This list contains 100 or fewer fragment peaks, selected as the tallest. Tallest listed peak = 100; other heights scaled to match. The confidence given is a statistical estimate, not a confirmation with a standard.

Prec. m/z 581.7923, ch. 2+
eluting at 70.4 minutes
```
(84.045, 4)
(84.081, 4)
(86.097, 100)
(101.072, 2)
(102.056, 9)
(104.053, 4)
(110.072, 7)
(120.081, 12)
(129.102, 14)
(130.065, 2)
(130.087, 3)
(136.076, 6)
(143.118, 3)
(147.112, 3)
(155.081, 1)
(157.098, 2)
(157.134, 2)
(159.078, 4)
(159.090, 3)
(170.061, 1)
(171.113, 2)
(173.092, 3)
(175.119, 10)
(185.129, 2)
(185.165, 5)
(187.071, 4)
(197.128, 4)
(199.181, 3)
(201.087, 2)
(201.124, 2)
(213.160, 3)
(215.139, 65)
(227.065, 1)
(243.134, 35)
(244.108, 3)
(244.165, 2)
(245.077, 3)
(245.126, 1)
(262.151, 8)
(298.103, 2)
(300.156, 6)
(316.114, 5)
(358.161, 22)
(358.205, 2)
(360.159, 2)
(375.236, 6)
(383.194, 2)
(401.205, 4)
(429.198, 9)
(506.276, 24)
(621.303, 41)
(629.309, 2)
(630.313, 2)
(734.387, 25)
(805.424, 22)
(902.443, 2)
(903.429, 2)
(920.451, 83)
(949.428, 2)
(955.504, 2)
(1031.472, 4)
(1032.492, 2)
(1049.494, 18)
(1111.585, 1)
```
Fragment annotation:
y1 +R	175.12
y2 +S	262.15
y3 +L	375.24
y4 +M	506.28
y5 +D	621.30
y6 +I	734.39
y7 +A	805.42
y8 +D	920.45
y9 +E	1049.49
b2 +LE	243.13
b3 +D	358.16
b4 +A	429.20
y2-NH3	245.13
y3-NH3	358.21
y8-H2O	902.44
y8-NH3	903.43
a2	215.14
a4	401.21
AI-CO internal	157.13
DA-CO internal	159.08
AI internal	185.13
DA internal	187.07
LS internal	201.12
ED-H2O internal	227.07
ED internal	245.08
EDA-H2O internal	298.10
DAI internal	300.16
EDA internal	316.11
IDM internal	360.16
imm(E-H2O)	84.05
imm(L/I)	86.10
imm(E)	102.06
imm(M)	104.05
Best match: LEDAIDMLSR (prob. 0.99)
Mods: none
Molecular formula: C48H83N13O18S
Calculated mass: 1161.5700 Da
Precursor mass error: +0.1 ppm
Explained intensity: 83%
Backbone bonds with an ion: 9 of 9
Protein match: Acetylornithine deacetylase (argE, A0ABX6EDF5)
Stretches of unproven order: none

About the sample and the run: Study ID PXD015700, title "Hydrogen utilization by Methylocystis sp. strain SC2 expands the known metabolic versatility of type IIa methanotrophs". The biological material was derived from Methylocystis hydrogenophila. The sample: strain: SC2; material: cells. Protease used: trypsin. Instrument of acquisition: Q Exactive.